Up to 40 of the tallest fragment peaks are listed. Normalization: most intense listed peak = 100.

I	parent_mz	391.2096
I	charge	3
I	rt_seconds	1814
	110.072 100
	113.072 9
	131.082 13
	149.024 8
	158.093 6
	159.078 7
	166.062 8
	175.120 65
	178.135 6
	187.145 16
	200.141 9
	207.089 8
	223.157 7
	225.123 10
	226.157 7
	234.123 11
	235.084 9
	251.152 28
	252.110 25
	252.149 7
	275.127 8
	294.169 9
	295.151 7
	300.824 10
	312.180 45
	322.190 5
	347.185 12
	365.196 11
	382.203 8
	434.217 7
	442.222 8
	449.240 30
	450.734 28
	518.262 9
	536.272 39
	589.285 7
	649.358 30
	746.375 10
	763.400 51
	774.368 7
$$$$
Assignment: GTLHNLSHHR - firm
Mods: none
Elemental formula: C49H78N20O14
Monoisotopic mass: 1170.6006 Da
Precursor mass error: +5.4 ppm
Species: Homo sapiens
Observed mass: 1170.607 Da
Stretches of unproven order: G1-T2
Fragment annotation:
110.072	Imm-H
131.082	a2
158.093	y1-NH3
159.078	b2
175.120	y1
223.157	int LH-CO
225.123	y3(2+)
251.152	int LH
252.110	int HN
275.127	int HH
294.169	y2-H2O
295.151	y2-NH3
300.824	y7(3+)
312.180	y2
365.196	int LHN
382.203	y6(2+)
442.222	y7-NH3(2+)
449.240	y3
450.734	y7(2+)
518.262	y4-H2O
536.272	y4
649.358	y5
746.375	y6-NH3
763.400	y6

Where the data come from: Sample organism: Homo sapiens. Fragmentation by HCD.